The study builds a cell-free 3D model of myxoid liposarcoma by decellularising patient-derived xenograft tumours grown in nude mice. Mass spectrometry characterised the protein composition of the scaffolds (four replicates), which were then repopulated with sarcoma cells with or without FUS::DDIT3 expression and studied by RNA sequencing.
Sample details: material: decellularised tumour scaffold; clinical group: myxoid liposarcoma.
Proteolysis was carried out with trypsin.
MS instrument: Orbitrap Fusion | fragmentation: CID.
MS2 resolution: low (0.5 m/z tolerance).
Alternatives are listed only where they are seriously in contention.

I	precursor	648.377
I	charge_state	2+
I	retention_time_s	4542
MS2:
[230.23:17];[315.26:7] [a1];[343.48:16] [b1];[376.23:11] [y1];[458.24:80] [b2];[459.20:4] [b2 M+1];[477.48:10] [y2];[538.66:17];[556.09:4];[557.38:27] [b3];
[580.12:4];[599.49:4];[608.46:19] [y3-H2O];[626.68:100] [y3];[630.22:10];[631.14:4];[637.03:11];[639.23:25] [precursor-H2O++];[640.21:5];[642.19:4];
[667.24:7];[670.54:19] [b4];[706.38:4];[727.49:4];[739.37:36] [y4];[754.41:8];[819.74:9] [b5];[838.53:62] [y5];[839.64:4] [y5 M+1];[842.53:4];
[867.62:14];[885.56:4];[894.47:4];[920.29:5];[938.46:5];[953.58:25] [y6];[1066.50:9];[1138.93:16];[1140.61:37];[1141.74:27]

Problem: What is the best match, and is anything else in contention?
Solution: (+229.16)-LDVLC(+45.99)TK(+229.16)
Confidence in the match: 99%

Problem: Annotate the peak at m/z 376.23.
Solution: The ion y1 gives the peak at m/z 376.23; it corresponds to the last residue (K), charge 1+.

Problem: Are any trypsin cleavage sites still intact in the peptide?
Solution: It has none.

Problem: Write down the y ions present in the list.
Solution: y1, y2, y3, y4, y5 and y6.

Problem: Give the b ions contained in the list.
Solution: b1, b2, b3, b4 and b5.